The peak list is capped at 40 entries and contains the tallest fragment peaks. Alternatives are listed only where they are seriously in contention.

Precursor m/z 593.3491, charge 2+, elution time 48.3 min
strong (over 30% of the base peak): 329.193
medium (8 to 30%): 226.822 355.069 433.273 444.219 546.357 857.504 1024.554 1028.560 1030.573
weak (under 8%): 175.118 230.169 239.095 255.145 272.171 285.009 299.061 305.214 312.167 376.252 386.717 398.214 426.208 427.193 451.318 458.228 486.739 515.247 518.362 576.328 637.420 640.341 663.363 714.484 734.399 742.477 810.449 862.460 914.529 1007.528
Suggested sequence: [+304.2071]-AGLPVN[+0.9840]GPR
Confidence: 99%
Formula: C46[13C]7H89N13[15N]2O15; Calculated monoisotopic mass: 1184.6838 Da; Matched intensity: 63%; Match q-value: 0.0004; Order not shown by the fragments: P4-V5
Peak identities: y1 +R 175.118, y2 +P 272.171, y3 +G 329.193, y4 +N[+0.9840] 444.219, y6 +PV 640.341, y8 +GL 810.449, b1 +[+304.2071]-A 376.252, b2 +G 433.273, b3 +L 546.357, b5 +PV 742.477, b6 +N[+0.9840] 857.504, b7 +G 914.529, y2-NH3 255.145, y3-NH3 312.167, y4-H2O 426.208, y4-NH3 427.193, a3 518.362, a5 714.484, whole tag 305.214

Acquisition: enzyme=trypsin. Mass spectrometer: Orbitrap Fusion Lumos.